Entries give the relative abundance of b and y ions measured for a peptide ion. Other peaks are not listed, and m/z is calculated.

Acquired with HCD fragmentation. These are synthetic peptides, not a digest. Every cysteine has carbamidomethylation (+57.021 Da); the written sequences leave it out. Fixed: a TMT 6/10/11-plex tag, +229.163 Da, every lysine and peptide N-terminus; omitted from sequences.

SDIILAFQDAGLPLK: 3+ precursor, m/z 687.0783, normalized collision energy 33
293.710 = 160 y3^2; 376.276 = 180 y1; 432.229 = 30 b2;
489.360 = 70 y2; 545.313 = 70 b3; 586.413 = 999 y3;
658.397 = 220 b4; 699.497 = 30 y4; 756.518 = 100 y5;
771.481 = 250 b5; 827.555 = 30 y6; 842.518 = 420 b6;
942.582 = 40 y7; 989.587 = 110 b7; 1117.646 = 20 b8;
1232.672 = 20 b9; 1360.731 = 40 b11

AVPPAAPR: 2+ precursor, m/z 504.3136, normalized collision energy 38
175.119 = 330 y1; 256.153 = 50 y5^2; 272.172 = 140 y2;
301.207 = 729 b1; 304.679 = 50 y6^2; 343.209 = 40 y3;
400.276 = 999 b2; 497.328 = 60 b3; 511.299 = 100 y5;
608.352 = 739 y6; 665.418 = 210 b5; 707.420 = 160 y7;
736.456 = 190 b6

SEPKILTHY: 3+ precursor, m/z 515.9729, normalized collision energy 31
182.081 = 40 y1; 319.140 = 180 y2; 420.188 = 60 y3;
446.245 = 40 b2; 450.781 = 190 b4^2; 507.323 = 290 b5^2;
533.272 = 10 y4; 550.837 = 30 y7^2; 563.865 = 490 b6^2;
614.389 = 999 b7^2; 682.919 = 70 b8^2

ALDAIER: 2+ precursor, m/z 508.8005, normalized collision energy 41
175.119 = 999 y1; 301.207 = 210 b1; 304.162 = 70 y2;
414.291 = 140 b2; 417.246 = 40 y3; 488.283 = 669 y4;
529.318 = 999 b3; 600.355 = 769 b4; 603.310 = 80 y5;
713.440 = 200 b5; 716.394 = 80 y6

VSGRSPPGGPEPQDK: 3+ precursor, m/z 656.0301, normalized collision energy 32
358.716 = 333 b5^2; 376.276 = 333 y1; 625.838 = 999 b11^2;
716.414 = 666 y4; 795.907 = 500 b14^2; 819.426 = 166 y14^2

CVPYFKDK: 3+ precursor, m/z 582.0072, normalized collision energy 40
376.276 = 500 y1; 390.201 = 999 b1; 424.784 = 30 y3^2;
489.269 = 420 b2; 491.303 = 160 y2; 498.318 = 60 y4^2;
579.850 = 50 y5^2; 586.322 = 30 b3; 627.359 = 10 b6^2;
628.376 = 430 y6^2; 677.910 = 70 y7^2; 684.873 = 70 b7^2;
749.385 = 90 b4; 848.561 = 60 y3; 896.454 = 50 b5;
995.629 = 50 y4; 1158.692 = 40 y5; 1255.745 = 110 y6

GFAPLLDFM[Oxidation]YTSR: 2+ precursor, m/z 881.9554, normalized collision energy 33
175.119 = 210 y1; 262.151 = 100 y2; 287.192 = 260 b1;
363.199 = 60 y3; 434.260 = 599 b2; 505.297 = 999 b3;
526.262 = 70 y4; 602.350 = 40 b4; 629.810 = 10 y10^2;
715.434 = 180 b5; 820.366 = 270 y6; 828.518 = 160 b6;
935.393 = 30 y7; 943.545 = 639 b7; 1048.477 = 30 y8;
1090.613 = 70 b8; 1161.561 = 10 y9; 1237.649 = 20 b9;
1258.614 = 110 y10; 1329.651 = 30 y11

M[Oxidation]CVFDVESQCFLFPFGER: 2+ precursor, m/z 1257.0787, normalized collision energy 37
175.119 = 519 y1; 361.183 = 160 y3; 377.206 = 160 b1;
508.251 = 70 y4; 537.236 = 160 b2; 605.304 = 999 y5;
636.305 = 120 b3; 752.373 = 360 y6; 783.373 = 100 b4;
865.457 = 200 y7; 898.400 = 210 b5; 997.468 = 50 b6;
1012.525 = 140 y8; 1172.556 = 140 y9; 1300.614 = 80 y10;
1387.646 = 270 y11; 1516.689 = 140 y12; 1615.757 = 200 y13;
1730.784 = 50 y14

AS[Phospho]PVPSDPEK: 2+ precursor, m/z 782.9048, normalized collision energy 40
301.207 = 200 b1; 376.276 = 330 y1; 468.206 = 60 b2;
505.318 = 40 y2; 602.371 = 999 y3; 664.327 = 30 b4;
717.398 = 30 y4; 804.430 = 10 y5; 901.483 = 180 y6;
963.439 = 10 b7; 1097.604 = 30 y8